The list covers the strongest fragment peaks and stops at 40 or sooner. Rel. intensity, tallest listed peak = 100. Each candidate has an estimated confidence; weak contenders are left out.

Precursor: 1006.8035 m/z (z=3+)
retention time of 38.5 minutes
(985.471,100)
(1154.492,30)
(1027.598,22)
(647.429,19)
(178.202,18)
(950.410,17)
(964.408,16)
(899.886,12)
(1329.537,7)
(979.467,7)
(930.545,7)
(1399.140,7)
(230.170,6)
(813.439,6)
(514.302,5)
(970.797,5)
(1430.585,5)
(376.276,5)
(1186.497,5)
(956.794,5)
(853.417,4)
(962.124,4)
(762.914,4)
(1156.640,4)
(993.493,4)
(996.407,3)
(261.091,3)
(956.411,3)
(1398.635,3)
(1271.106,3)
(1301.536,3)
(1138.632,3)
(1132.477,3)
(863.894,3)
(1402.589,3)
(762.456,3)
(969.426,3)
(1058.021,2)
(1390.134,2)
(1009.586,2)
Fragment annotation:
985.471 precursor-CH4SO(3+)
1027.598 y8
647.429 y4
1329.537 b12-CH4SO
930.545 y7
230.170 tag ion
813.439 y13(2+)
514.302 y8(2+)
1430.585 b13-CH4SO
376.276 y1
1186.497 b21(2+)
762.914 y12(2+)
1156.640 y9
993.493 y16(2+)
996.407 b17(2+)
261.091 b2
1271.106 y21-NH3(2+)
1138.632 y9-H2O
762.456 y5
969.426 b9-CH4SO
1058.021 y17(2+)
1009.586 y8-H2O
Top candidate: (+42.01)-AM(+15.99)AEGERTEC(+57.02)AETPRDEPPADGTLK(+229.16)
ID confidence: 90%
Close rivals: none
Mods: acetylation on the N-terminus, oxidation on M2, carbamidomethylation on C10 and a TMT 6/10/11-plex tag on K25; Formula: C120[13C]4H201N34[15N]O48S2; Mass error: -0.7 ppm; Intensity explained: 61%; Cleavages seen: 11 of 24; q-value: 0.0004; Species: Mus musculus; Observed mass: 3017.389 Da

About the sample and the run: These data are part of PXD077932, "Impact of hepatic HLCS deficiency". The sample was prepared from Mus musculus. Recorded for this sample: run type: fraction series; material: liver; genotype: Hlcs floxed; time: 24 h fasted; tmt mix: eGFP-injected control and iCre-injected Hlcs liver knockout; fraction: 19. The protease used was trypsin. Instrument and fragmentation method: Orbitrap Fusion Lumos, HCD.